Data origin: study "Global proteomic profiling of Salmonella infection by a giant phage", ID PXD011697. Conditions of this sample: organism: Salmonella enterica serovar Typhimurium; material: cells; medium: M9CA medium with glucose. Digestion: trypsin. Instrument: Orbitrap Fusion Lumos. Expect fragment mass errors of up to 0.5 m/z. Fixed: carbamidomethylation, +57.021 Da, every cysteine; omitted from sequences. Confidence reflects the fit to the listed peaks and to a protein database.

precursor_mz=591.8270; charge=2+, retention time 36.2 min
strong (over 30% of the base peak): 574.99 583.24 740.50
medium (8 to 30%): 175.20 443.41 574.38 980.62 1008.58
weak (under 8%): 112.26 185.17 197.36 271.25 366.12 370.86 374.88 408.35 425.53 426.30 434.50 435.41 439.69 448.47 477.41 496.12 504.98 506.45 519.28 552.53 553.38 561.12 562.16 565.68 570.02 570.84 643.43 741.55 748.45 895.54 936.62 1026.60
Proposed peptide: QTGRPHAFLR
Assignment confidence: 0.99
Modifications: none
Theoretical neutral mass: 1181.6418 Da
Precursor error: -2.0 ppm
Explained intensity: 58%
Observed mass: 1181.639 Da
Residues the ladder does not order: Q1-T2, G3-R4
Identified fragments: 175.20 -> y1, 271.25 -> y2-NH3, 370.86 -> y6++, 435.41 -> y3, 443.41 -> b4, 477.41 -> y8++, 506.45 -> y4, 583.24 -> precursor-H2O++, 643.43 -> y5, 740.50 -> y6, 741.55 -> y6 iso1, 748.45 -> b7, 895.54 -> b8, 936.62 -> y8-NH3, 980.62 -> a9, 1008.58 -> b9